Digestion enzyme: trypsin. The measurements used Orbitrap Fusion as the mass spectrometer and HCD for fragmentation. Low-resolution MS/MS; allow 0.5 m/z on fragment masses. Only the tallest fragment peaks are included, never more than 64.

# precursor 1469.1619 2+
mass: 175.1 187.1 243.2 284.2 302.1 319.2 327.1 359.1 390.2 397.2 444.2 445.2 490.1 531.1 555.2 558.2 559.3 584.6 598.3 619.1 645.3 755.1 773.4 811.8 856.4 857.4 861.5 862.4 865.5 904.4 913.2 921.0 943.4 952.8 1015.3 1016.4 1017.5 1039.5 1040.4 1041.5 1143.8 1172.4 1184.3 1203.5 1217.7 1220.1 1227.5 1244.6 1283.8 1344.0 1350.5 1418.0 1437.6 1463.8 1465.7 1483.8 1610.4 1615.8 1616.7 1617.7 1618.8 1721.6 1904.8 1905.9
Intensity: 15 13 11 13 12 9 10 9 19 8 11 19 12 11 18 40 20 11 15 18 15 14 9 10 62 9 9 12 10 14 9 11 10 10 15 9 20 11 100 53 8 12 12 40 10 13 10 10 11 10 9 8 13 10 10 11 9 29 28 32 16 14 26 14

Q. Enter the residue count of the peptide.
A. Its length is 28 residues.

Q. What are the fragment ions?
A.
175.1 → y1 +R
319.2 → y3 +GS
390.2 → y4 +A
558.2 → y6 +PA
645.3 → y7 +S
856.4 → y9 +PN
943.4 → y10 +S
1040.4 → y11 +P
1203.5 → y12 +Y
1350.5 → y13 +F
1465.7 → y14 +D
1904.8 → y19
952.8 → y19^2+
1017.5 → y20^2+ +E
302.1 → b3 +TIS
773.4 → b7
904.4 → b8 +M
444.2 → y5-NH3
284.2 → b3-H2O
397.2 → b4-H2O
1015.3 → b9-H2O
187.1 → a2
559.3 → y6 isotope
857.4 → y9 isotope
1041.5 → y11 isotope
1905.9 → y19 isotope

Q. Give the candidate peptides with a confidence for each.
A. TISIDENMEPSPTGDFYPSPNSPAAGSR
Probability correct: 99%

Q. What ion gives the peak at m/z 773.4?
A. The peak at m/z 773.4 comes from b7, that is, the first 7 residues (TISIDEN), charge 1+.